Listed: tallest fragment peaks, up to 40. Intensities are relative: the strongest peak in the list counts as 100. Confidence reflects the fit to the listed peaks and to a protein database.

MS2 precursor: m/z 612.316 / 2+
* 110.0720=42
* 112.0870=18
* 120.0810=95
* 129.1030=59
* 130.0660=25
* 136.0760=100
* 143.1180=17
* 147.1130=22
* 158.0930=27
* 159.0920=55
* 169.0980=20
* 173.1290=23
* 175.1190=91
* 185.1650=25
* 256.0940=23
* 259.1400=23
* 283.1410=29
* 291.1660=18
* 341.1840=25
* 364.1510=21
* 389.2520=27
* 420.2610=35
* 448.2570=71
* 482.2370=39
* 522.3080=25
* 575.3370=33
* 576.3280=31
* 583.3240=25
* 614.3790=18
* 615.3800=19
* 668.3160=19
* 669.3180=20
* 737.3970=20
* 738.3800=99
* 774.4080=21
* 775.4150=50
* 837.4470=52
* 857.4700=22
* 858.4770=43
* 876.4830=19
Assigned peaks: 175.1190 y1 +R, 522.3080 y4 +FVT, 738.3800 y6 +SE, 837.4470 y7 +V, 158.0930 y1-17, 259.1400 y2-17, 256.0940 b3-18, 364.1510 SEF internal, 112.0870 Imm-R-17, 120.0810 Imm-F
Putative peptide: EGSLVSEFVTR
Chance of being right: 90%
PTMs: none
Formula: C53H86N14O19
Calculated mass: 1222.6194 Da
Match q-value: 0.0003
Source protein: Cystathionine beta-lyase (NCU00522, Q7SCL5)
Protein positions: 302-312
Precursor neutral mass: 1222.617 Da

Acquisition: The specimen is from Neurospora crassa. Conditions of this sample: strain: FGSC 2489; genotype: wild type; medium: Vogel's salts, pre-grown on 2% sucrose; treatment: D-xylose; dose: 2 mM; time: 2 minute. The protease here was trypsin. MS used: Q Exactive.